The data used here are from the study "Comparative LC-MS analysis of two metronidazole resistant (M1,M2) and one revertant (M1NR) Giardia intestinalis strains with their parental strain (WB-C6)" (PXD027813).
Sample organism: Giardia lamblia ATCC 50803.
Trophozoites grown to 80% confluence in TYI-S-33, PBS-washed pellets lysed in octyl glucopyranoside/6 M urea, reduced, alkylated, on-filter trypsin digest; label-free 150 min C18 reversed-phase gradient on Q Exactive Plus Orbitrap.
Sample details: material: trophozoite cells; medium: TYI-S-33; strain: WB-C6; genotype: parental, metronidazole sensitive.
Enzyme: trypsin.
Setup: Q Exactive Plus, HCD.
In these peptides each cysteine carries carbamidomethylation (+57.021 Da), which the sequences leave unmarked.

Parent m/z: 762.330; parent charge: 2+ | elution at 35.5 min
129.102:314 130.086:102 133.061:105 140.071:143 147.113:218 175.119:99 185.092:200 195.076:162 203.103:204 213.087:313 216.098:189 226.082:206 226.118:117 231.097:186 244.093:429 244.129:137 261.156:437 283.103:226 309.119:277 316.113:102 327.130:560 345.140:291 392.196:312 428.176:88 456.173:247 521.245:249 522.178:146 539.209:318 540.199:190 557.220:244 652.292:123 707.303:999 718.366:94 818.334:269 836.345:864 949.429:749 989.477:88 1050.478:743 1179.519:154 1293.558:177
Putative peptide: ETNETLEGEEMNK
Confidence: high
Next best: none close
Explained intensity: 76%; From protein: PX domain-containing protein (GL50803_0016595, A8B344); Neutral mass: 1522.645 Da
Fragment matches:
  147.113 y_1 +K
  261.156 y_2 +N
  392.196 y_3 +M
  707.303 y_6 +GEE
  836.345 y_7 +E
  949.429 y_8 +L
  1050.478 y_9 +T
  1179.519 y_10 +E
  1293.558 y_11 +N
  231.097 b_2 +ET
  345.140 b_3 +N
  129.102 y_1-H2O
  130.086 y_1-NH3
  244.129 y_2-NH3
  818.334 y_7-H2O
  213.087 b_2-H2O
  327.130 b_3-H2O
  456.173 b_4-H2O
  557.220 b_5-H2O
  203.103 a_2
  216.098 internal TN
  226.082 internal NE-H2O
  244.093 internal NE
  316.113 internal EGE